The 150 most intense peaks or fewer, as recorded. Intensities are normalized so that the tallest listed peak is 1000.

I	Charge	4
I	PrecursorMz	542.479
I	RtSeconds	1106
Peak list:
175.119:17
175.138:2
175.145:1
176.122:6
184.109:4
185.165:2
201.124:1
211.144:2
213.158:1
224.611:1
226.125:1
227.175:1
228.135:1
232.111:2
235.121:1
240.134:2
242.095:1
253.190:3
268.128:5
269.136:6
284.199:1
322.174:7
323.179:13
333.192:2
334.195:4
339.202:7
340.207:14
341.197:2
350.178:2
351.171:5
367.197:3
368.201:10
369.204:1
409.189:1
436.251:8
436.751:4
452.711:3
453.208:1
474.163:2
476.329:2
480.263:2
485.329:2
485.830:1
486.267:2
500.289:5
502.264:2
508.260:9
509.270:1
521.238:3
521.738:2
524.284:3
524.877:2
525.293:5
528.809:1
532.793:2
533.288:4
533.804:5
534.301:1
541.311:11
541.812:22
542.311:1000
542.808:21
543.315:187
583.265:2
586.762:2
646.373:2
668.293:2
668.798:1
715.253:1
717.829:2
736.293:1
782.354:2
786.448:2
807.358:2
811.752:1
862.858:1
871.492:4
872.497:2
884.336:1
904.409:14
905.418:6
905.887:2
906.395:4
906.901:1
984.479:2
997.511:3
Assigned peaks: 175.119 is y1 +R; 583.265 is y4 +FC(cam)T; 807.358 is y6 +SH; 904.409 is y7 +P; 452.711 is y7 2+; 521.238 is y8 2+ +H; 586.762 is y9 2+ +M; 668.293 is y10 2+ +Y; 717.829 is y11 2+ +V; 782.354 is y12 2+ +E; 905.887 is y14 2+ +SC(cam); 242.095 is b2-H2O; 715.253 is b6-H2O; 232.111 is a2; 176.122 is y1 iso1; 521.738 is y8 2+ iso1; 668.798 is y10 2+ iso1; 905.418 is y7 iso1; 906.395 is y14 2+ iso1; 906.901 is y14 2+ iso2
Best match: QMPSC(cam)EVYMHPSHFC(cam)TR, probability 99%
Calculated monoisotopic mass: 2165.8904 Da | Explained intensity: 5% | Bond coverage: 10 of 16 | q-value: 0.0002 | Protein: Kazal-like domain-containing protein (M3YS89) | Neutral mass: 2165.887 Da | Order taken from the database: Q1-P3, S4-C5, S12-H13, F14-T16

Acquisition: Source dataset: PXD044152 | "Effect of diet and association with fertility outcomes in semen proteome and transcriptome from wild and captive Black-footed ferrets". Organism(s): Mustela nigripes. Sample conditions: material: semen (pooled by diet group); method: C18 nanoLC 60 min, Orbitrap Exploris 480, data-dependent acquisition. The enzyme used for digestion was trypsin.